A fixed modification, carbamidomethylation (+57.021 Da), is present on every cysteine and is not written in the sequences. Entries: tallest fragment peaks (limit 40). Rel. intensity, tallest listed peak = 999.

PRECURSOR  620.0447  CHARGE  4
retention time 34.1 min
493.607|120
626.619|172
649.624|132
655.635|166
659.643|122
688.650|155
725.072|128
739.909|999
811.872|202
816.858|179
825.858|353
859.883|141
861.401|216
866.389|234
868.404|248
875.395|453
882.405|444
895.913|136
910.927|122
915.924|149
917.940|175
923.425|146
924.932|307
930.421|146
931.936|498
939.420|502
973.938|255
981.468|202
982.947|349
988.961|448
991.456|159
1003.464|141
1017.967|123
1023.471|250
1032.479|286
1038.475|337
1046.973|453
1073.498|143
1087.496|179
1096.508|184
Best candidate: unknown

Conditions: The sample comes from Arabidopsis thaliana. Digest: trypsin. Instrument of acquisition: Q Exactive.